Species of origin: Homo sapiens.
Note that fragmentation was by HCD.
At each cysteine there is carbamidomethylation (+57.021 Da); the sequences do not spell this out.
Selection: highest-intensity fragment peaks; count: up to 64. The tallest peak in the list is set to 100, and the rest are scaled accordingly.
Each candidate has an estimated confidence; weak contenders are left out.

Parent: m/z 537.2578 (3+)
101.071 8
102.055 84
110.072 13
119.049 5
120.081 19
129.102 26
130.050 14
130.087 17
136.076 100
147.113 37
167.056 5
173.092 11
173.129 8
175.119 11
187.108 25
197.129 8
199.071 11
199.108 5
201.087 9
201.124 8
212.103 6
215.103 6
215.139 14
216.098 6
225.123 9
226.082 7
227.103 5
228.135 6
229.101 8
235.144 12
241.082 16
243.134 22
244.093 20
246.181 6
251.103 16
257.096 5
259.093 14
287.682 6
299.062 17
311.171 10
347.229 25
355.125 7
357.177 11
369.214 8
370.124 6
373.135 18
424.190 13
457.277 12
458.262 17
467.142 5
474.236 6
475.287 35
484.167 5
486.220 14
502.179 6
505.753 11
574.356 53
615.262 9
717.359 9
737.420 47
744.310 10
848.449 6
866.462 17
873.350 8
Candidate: IENEEQ[Deamidated]EYVQTVK
Confidence: near certain, 98%
Elemental formula: C69H108N16O28; Calculated mass: 1608.7519 Da; Precursor mass error: -0.2 ppm; Bond coverage: 11 of 12; Protein's organism: Homo sapiens; Neutral mass: 1608.752 Da
Assignments:
101.071,imm Q
102.055,imm E
129.102,y1-H2O
130.087,y1-NH3
136.076,imm Y
147.113,y1
173.129,int TV-CO
201.124,int TV
215.139,a2
216.098,int EN-CO
225.123,b2-H2O
226.082,int EN-H2O
228.135,int VQ
241.082,int EE-H2O
243.134,b2
244.093,int EN
246.181,y2
259.093,int EE
287.682,y5^2+
347.229,y3
355.125,int ENE-H2O
357.177,b3
369.214,y6^2+
373.135,int ENE
457.277,y4-H2O
458.262,y4-NH3
475.287,y4
486.220,b4
502.179,int ENEE
574.356,y5
615.262,b5
737.420,y6
744.310,b6
848.449,y7-H2O
866.462,y7
873.350,b7